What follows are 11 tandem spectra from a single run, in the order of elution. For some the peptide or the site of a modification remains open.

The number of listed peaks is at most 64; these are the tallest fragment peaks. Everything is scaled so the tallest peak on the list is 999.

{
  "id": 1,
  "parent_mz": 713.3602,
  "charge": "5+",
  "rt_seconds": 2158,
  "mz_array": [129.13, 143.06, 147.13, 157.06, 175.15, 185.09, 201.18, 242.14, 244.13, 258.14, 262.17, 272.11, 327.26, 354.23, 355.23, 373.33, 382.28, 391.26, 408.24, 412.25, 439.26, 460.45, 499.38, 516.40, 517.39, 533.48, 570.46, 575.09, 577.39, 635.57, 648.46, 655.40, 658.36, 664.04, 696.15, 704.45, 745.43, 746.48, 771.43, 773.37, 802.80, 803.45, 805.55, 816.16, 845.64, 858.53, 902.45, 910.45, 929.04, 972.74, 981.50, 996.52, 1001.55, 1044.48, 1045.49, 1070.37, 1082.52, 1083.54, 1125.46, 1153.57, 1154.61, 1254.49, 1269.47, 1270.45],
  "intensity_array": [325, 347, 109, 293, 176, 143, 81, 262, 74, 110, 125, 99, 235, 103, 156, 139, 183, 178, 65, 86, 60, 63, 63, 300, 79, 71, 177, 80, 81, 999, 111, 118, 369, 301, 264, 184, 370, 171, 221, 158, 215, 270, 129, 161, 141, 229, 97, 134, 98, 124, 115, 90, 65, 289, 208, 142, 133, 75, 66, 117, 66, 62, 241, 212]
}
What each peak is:
175.15 y(1)+ +R
577.39 y(4)+ +QHH
648.46 y(5)+ +A
745.43 y(6)+ +P
373.33 y(6)++
1001.55 y(8)+ +QQ
816.16 y(13)++
929.04 y(15)++ +IL
805.55 y(20)+++
1070.37 y(30)+++
185.09 b(2)+ +SP
242.14 b(3)+ +G
355.23 b(4)+ +L
412.25 b(5)+ +G
655.40 b(8)+ +GGE
910.45 b(20)++
996.52 b(30)+++
327.26 a(4)+
972.74 y(16)++ or b(29)+++
746.48 y(6)+ isotope
Match: SPGLGGGEGGSHGVIQ[Deamidated]DLSILHQHVQQQPAQHHR
Confidence: uncertain
Alternative assignments: SPGLGGGEGGSHGVIQDLSILHQHVQQQPAQHHR at M+1 (outside chance); SPGLGGGEGGSHGVIQDLSILHQHVQ[Deamidated]QQPAQHHR (outside chance); SPGLGGGEGGSHGVIQDLSILHQ[Deamidated]HVQQQPAQHHR (outside chance)
Neutral mass: 3561.765 Da

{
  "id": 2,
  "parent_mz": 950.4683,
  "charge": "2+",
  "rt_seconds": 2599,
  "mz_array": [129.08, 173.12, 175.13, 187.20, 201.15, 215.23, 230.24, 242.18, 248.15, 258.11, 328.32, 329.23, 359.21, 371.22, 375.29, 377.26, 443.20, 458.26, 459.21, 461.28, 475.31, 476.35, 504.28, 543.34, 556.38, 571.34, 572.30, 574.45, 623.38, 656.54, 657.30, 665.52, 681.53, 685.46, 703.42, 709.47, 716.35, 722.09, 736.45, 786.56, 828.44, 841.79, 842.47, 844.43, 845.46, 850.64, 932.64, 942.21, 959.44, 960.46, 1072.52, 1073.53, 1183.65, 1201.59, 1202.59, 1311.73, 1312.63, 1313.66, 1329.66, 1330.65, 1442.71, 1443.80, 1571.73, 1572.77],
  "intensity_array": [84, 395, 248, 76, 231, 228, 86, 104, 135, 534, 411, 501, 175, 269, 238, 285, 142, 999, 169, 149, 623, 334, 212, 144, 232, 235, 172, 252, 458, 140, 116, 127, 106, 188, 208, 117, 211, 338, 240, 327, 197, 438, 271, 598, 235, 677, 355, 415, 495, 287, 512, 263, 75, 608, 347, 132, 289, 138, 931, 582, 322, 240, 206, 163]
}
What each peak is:
175.13 y(1)+ +R
375.29 y(3)+ +SL
504.28 y(4)+ +E
716.35 y(6)+ +D[Dehydrated]D
844.43 y(7)+ +K
959.44 y(8)+ +D
1072.52 y(9)+ +L
1201.59 y(10)+ +E
1329.66 y(11)+ +Q
665.52 y(11)++
1442.71 y(12)+ +I
722.09 y(12)++
1571.73 y(13)+ +E
786.56 y(13)++
850.64 y(14)++ +Q
201.15 b(2)+ +SI
329.23 b(3)+ +Q
458.26 b(4)+ +E
571.34 b(5)+ +I
828.44 b(7)+ +QE
1183.65 y(10)-H2O+
1312.63 y(11)-NH3+
656.54 y(11)-H2O++
173.12 a(2)+
543.34 a(5)+
459.21 b(4)+ isotope
845.46 y(7)+ isotope
960.46 y(8)+ isotope
1073.53 y(9)+ isotope
1202.59 y(10)+ isotope
1313.66 y(11)-NH3+ isotope
1330.65 y(11)+ isotope
1443.80 y(12)+ isotope
1572.77 y(13)+ isotope
Match: SIQEIQELDKD[Dehydrated]DESLR
Confidence: uncertain
Alternative assignments: SIQEIQELDKDD[Dehydrated]ESLR (uncertain)
Localization is not certain.
Neutral mass: 1898.922 Da

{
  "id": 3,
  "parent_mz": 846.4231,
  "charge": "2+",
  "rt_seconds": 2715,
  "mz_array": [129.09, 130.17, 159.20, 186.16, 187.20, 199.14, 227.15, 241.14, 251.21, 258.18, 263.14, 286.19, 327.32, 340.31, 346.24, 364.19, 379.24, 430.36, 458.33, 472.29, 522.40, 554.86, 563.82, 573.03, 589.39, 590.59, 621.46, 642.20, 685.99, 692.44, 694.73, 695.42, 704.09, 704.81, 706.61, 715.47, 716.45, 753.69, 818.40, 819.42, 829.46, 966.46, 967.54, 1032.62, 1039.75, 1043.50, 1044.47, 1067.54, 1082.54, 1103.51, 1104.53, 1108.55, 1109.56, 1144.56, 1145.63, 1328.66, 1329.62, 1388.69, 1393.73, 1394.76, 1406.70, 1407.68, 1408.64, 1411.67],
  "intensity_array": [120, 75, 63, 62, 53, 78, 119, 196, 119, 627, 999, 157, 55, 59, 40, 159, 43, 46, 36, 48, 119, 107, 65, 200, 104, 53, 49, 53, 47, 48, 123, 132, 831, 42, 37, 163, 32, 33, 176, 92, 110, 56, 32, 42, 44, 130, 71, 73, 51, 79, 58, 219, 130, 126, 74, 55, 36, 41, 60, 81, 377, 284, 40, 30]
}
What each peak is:
263.14 y(2)+ +PF
364.19 y(3)+ +T
589.39 y(5)+ +PK
692.44 y(6)+ +C
829.46 y(7)+ +H
966.46 y(8)+ +H
1067.54 y(9)+ +T
1406.70 y(12)+ +PEI
704.09 y(12)++
286.19 b(2)+ +WV
1103.51 b(9)+
1328.66 b(11)+ +PK
715.47 b(12)++ +T
346.24 y(3)-H2O+
1388.69 y(12)-H2O+
1411.67 b(12)-H2O+
258.18 a(2)+
967.54 y(8)+ isotope
1104.53 b(9)+ isotope
1329.62 b(11)+ isotope
1407.68 y(12)+ isotope
Match: WVPEITHHCPKTPF
Confidence: probable
Neutral mass: 1690.832 Da

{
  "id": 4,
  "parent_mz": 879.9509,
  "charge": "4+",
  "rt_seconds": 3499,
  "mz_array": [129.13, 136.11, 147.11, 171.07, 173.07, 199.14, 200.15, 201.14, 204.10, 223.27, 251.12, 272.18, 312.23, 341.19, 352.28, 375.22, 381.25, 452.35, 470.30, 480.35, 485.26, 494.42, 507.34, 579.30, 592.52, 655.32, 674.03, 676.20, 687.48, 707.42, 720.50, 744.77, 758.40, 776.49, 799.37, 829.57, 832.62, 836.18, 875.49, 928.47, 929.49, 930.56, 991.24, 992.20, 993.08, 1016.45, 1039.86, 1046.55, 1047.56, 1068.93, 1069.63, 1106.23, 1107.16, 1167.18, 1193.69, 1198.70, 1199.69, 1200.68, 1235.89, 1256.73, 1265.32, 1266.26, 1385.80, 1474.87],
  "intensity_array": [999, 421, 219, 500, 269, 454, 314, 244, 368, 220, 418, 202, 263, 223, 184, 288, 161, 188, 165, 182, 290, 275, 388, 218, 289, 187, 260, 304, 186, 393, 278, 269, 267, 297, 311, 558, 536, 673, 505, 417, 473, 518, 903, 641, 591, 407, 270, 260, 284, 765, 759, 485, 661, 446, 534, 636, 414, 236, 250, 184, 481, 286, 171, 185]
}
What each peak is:
147.11 y(1)+ +K
204.10 y(2)+ +G
507.34 y(5)+ +STD
707.42 y(7)+ +SI
1047.56 y(10)+ +NLI
1167.18 y(22)++
1265.32 y(24)++ +PV
1016.45 y(29)+++
1039.86 y(30)+++ +A
1068.93 y(31)+++ +S
199.14 b(2)+ +TP
312.23 b(3)+ +L
470.30 b(5)+ +SA
375.22 b(8)++ +AAH
494.42 b(10)++ +TH
592.52 b(12)++ +PV
129.13 y(1)-H2O+
381.25 b(4)-H2O+
452.35 b(5)-H2O+
171.07 a(2)+
674.03 b(13)++ or b(20)+++
875.49 prec-H2O++++
136.11 imm(Y)
Match: TPLSAAAHTHPVYCVNVVGTQNAHNLISISTDGK at M+1
Confidence: probable
Neutral mass: 3515.774 Da (M+1 peak)

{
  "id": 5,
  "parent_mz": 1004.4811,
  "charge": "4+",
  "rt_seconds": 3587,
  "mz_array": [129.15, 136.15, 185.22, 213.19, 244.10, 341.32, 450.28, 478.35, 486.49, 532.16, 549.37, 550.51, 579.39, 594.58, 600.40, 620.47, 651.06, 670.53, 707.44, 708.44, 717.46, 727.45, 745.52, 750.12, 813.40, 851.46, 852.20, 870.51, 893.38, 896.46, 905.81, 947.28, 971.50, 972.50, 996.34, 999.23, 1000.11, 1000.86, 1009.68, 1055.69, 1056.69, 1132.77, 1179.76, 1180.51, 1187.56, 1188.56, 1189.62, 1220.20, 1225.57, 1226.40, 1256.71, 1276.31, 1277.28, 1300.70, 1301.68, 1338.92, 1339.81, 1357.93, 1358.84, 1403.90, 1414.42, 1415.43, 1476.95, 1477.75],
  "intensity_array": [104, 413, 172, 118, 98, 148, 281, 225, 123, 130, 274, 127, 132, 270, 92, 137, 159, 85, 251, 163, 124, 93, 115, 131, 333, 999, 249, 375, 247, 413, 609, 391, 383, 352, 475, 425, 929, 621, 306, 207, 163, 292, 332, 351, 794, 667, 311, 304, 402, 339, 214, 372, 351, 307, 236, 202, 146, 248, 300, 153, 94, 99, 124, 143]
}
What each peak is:
450.28 y(3)+ +FRK
579.39 y(4)+ +E
870.51 y(6)+ +YQ
971.50 y(7)+ +T
486.49 y(7)++
1187.56 y(9)+ +SE
594.58 y(9)++
1300.70 y(10)+ +L
651.06 y(10)++
999.23 y(16)++
1055.69 y(17)++ +L
1338.92 y(22)++
1476.95 y(24)++ +FE
1132.77 y(28)+++
1225.57 y(31)+++ +HAA
213.19 b(2)+ +VL
341.32 b(3)+ +Q
478.35 b(4)+ +H
549.37 b(5)+ +A
620.47 b(6)+ +A
670.53 b(12)++
851.46 b(23)+++
905.81 b(24)+++ +Y
129.15 y(1)-H2O+
185.22 a(2)+
707.44 y(5)+ or b(7)+
1000.11 prec-H2O++++
136.15 imm(Y)
550.51 b(5)+ isotope
1301.68 y(10)+ isotope
Match: VLQHAASN[Deamidated]KLFEGENEHLSSMNNYLSETYQEFRK
Confidence: uncertain
Alternative assignments: VLQHAASNKLFEGEN[Deamidated]EHLSSMNNYLSETYQEFRK (outside chance); VLQHAASNKLFEGENEHLSSMNNYLSETYQEFRK at M+1 (outside chance); VLQHAASNKLFEGENEHLSSMNN[Deamidated]YLSETYQEFRK (outside chance)
Neutral mass: 4013.895 Da

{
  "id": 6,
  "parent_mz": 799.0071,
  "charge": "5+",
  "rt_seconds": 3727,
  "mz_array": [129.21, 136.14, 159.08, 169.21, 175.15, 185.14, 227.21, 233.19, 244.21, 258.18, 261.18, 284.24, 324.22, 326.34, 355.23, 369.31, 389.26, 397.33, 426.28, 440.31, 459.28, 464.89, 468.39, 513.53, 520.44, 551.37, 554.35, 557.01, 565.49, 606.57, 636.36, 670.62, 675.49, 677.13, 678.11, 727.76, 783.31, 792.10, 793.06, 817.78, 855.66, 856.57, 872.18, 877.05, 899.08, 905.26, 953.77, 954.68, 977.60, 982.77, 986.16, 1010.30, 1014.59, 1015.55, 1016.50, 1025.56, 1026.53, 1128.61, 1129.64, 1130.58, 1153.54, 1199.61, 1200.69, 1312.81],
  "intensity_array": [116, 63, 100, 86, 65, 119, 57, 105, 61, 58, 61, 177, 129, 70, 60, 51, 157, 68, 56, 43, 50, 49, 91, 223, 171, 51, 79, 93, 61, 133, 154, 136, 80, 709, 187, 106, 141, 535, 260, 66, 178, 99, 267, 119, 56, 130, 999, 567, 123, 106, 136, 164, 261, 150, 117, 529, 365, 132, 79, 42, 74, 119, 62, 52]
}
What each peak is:
175.15 y(1)+ +R
468.39 y(3)+ +HR
677.13 y(12)++
855.66 y(15)++ +EID
905.26 y(16)++ +V
953.77 y(17)++ +P
636.36 y(17)+++
1010.30 y(18)++ +L
324.22 b(2)+ +WH
551.37 b(4)+ +NL
557.01 b(10)++
606.57 b(11)++ +V
670.62 b(12)++ +Q
792.10 b(14)++ +DQ
986.16 b(17)++ +PYQ
727.76 b(13)++ or b(19)+++
136.14 imm(Y)
159.08 imm(W)
Match: WHNLPAHQGAVQDQPYQLPVEIDPLIASNTGMHRR at M+2
Confidence: probable
Molecular formula: C176H270N54O51S; Calculated monoisotopic mass: 3987.9915 Da; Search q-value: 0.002; Neutral mass: 3989.999 Da (M+2 peak)

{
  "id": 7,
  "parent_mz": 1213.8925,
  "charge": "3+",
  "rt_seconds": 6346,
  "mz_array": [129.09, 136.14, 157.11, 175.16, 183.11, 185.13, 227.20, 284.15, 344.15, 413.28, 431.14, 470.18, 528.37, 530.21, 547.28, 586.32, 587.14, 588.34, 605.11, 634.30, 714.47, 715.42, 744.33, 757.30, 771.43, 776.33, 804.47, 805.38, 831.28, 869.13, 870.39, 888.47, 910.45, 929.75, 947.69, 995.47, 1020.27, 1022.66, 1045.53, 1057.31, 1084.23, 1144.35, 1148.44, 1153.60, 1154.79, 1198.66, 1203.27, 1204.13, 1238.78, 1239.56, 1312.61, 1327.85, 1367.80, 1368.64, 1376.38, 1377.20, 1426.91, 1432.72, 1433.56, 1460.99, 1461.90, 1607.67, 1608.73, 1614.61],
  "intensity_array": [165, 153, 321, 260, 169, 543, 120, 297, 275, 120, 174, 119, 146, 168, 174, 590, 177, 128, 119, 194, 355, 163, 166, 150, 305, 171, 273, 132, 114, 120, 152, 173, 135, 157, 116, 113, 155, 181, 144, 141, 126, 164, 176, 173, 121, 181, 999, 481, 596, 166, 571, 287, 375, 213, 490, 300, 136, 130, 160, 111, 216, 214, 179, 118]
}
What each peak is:
175.16 y(1)+ +R
547.28 y(5)+
634.30 y(6)+ +S
910.45 y(8)+ +FE
1153.60 y(10)+ +KD
1607.67 y(14)+
804.47 y(14)++
929.75 y(16)++ +SY
1022.66 y(17)++ +W
1203.27 y(20)++ +PYT
1238.78 y(21)++ +A
1376.38 y(23)++ +QF
1432.72 y(24)++ +I
1460.99 y(25)++ +G
185.13 b(2)+ +AI
284.15 b(3)+ +V
413.28 b(4)+ +E
528.37 b(5)+ +D
888.47 b(9)+
530.21 y(5)-NH3+
757.30 b(8)-H2O+
870.39 b(9)-H2O+
157.11 a(2)+ or y(1)-H2O+
136.14 imm(Y)
1608.73 y(14)+ isotope
Match: AIVEDCSGIQFAPYTWSYPEIDKDFESSGLDR at M+1
Confidence: probable
Neutral mass: 3638.656 Da (M+1 peak)

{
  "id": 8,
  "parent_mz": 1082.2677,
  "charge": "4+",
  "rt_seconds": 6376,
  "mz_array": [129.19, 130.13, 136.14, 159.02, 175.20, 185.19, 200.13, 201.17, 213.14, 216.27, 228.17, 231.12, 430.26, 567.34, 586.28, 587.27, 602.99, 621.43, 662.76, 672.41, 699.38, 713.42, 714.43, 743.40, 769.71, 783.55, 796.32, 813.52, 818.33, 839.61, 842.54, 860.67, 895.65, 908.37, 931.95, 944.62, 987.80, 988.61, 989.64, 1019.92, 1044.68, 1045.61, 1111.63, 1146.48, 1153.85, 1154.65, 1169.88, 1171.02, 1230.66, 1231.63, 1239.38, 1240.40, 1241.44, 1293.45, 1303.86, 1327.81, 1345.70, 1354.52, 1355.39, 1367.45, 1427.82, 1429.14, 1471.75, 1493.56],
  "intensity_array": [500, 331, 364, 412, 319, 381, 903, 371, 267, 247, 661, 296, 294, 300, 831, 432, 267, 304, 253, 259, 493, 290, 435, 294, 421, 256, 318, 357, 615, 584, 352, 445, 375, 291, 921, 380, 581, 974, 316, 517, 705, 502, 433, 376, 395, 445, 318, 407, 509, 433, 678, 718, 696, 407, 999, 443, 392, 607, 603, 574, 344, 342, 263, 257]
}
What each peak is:
175.20 y(1)+ +R
713.42 y(5)+
1230.66 y(9)+
839.61 y(14)++
1044.68 y(18)++
1153.85 y(20)++ +FA
769.71 y(20)+++
1354.52 y(24)++
228.17 b(2)+ +NL
430.26 b(4)+ +SD
699.38 b(6)+ +IR
621.43 b(12)++
1471.75 b(14)+ +TE
860.67 b(16)++ +FT
200.13 a(2)+
136.14 imm(Y)
159.02 imm(W)
1231.63 y(9)+ isotope
Match: NLSDIRGPSTEATEFTEGN[Deamidated]FAILALGGGYLHWGHFEMMR
Confidence: uncertain
Alternative assignments: NLSDIRGPSTEATEFTEGNFAILALGGGYLHWGHFEMMR[Deamidated] (outside chance); NLSDIRGPSTEATEFTEGNFAILALGGGYLHWGHFEMMR at M+1 (outside chance)
Neutral mass: 4325.042 Da

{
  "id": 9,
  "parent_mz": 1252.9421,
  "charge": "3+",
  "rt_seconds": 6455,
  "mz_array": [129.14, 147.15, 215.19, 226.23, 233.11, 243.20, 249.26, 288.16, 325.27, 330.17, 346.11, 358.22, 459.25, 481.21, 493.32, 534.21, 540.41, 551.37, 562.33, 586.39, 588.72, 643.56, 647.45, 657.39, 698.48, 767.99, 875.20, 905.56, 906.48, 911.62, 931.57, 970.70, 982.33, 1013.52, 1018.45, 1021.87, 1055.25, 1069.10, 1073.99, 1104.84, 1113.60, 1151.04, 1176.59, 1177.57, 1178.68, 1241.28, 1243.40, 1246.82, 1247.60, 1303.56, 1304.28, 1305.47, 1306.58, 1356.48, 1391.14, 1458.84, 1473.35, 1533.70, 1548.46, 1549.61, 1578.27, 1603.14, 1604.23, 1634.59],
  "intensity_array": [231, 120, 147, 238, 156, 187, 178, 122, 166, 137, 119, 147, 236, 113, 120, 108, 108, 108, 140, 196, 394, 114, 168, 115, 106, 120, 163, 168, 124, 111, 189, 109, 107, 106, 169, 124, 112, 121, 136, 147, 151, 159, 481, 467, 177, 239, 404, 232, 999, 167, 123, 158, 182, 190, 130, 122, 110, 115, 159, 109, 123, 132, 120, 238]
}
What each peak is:
147.15 y(1)+ +K
540.41 y(10)++
1176.59 y(11)+ +P
588.72 y(11)++
1305.47 y(12)+ +E
1533.70 y(14)+ +DL
1104.84 y(20)++
1603.14 y(29)++
1069.10 y(29)+++
875.20 b(16)++ or y(8)-H2O+
1303.56 y(24)++ or b(12)-H2O+
1634.59 y(15)+ or b(15)-H2O+
1246.82 prec-H2O+++
1247.60 prec-NH3+++
Match: QHN[+0.9840]GNLEEIDGLLDCPIFLTDLEPGEKLESMSAK
Confidence: outside chance
Alternative assignments: QHNGNLEEIDGLLDCPIFLTDLEPGEKLESMSAK at M+1 (outside chance); QHNGN[+0.9840]LEEIDGLLDCPIFLTDLEPGEKLESMSAK (outside chance); Q[+0.9840]HNGNLEEIDGLLDCPIFLTDLEPGEKLESMSAK (outside chance)
Neutral mass: 3755.804 Da

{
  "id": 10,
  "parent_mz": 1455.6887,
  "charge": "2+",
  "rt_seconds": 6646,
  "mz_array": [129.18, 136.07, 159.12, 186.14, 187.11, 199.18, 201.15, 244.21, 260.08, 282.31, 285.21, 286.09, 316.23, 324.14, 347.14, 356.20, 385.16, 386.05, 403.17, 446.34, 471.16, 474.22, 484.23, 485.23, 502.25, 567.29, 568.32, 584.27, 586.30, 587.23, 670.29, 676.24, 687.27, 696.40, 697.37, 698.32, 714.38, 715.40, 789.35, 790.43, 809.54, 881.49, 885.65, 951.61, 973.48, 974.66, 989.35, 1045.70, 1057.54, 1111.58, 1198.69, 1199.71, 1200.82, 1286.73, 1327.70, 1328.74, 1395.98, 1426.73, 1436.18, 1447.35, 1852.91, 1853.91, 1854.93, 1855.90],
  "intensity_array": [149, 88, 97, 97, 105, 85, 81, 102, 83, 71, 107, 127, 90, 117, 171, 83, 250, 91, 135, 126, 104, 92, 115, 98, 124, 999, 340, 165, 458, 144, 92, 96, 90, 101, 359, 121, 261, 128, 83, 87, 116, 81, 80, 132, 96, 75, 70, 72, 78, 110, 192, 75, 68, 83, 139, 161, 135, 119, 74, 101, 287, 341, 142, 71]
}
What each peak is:
260.08 y(2)+ +LK
446.34 y(4)+ +SV
676.24 y(6)+ +DD
790.43 y(7)+ +N
285.21 b(2)+ +HF
356.20 b(3)+ +A
471.16 b(4)+ +D
584.27 b(5)+ +L
697.37 b(6)+ +L
1111.58 b(10)+
129.18 y(1)-H2O+
136.07 imm(Y)
698.32 b(6)+ isotope
Match: HFADLLPGFLQAVN[+0.9840]DSCYQNDDSVLK
Confidence: uncertain
Alternative assignments: HFADLLPGFLQAVNDSCYQNDDSVLK at M+1 (outside chance); HFADLLPGFLQAVNDSCYQ[+0.9840]NDDSVLK (outside chance); HFADLLPGFLQ[+0.9840]AVNDSCYQNDDSVLK (outside chance)
Either deamidation, or the instrument picked a heavier isotope.
Neutral mass: 2909.363 Da

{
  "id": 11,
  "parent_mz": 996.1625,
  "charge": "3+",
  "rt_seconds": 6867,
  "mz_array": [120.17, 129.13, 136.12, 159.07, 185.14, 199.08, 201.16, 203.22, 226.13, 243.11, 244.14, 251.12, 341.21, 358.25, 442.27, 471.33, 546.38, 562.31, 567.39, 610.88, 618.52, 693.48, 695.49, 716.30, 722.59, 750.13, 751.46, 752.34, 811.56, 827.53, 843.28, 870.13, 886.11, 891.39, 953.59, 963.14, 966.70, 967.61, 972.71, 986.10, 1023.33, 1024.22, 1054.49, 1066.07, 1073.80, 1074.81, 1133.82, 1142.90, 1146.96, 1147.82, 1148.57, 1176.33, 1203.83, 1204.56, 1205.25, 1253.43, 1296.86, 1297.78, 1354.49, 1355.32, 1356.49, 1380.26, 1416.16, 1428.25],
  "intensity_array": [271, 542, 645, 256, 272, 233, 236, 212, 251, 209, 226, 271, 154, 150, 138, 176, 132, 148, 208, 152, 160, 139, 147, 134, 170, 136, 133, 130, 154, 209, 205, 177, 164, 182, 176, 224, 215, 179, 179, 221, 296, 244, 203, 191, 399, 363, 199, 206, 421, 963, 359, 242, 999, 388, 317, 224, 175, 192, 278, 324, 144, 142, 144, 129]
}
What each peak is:
201.16 y(3)++ +LLR
1023.33 y(16)++
1073.80 y(17)++ +T
1147.82 y(18)++ +F
1203.83 y(19)++ +I
1354.49 y(22)++ +DSV
693.48 b(6)+
1054.49 b(9)+ +FTL
827.53 b(14)++
562.31 b(5)-H2O+
251.12 a(2)+
546.38 y(8)++ or y(13)-H2O+++
120.17 imm(F)
136.12 imm(Y)
Match: FMDSVIFTLYN[Deamidated]YASNQREEYLLLR
Confidence: outside chance
Alternative assignments: FMDSVIFTLYNYASNQ[Deamidated]REEYLLLR (outside chance); FMDSVIFTLYNYASNQREEYLLLR at M+1 (outside chance); FMDSVIFTLYNYASN[Deamidated]QREEYLLLR (outside chance)
Neutral mass: 2985.466 Da

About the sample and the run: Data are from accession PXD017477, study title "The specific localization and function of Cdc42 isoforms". Species: Homo sapiens. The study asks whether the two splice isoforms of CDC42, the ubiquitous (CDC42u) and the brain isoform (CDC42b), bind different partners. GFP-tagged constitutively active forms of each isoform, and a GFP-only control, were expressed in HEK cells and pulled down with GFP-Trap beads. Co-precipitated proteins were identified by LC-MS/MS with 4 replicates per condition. The sample: strain: HEK; material: cell lysate; extract: GFP-Trap immunoprecipitation, on-bead trypsin/LysC digest; time: 2 days after transfection. Proteins were digested with trypsin. Instrument: Orbitrap Fusion; fragmentation: HCD. The fragment scans are low resolution (about ±0.5 m/z).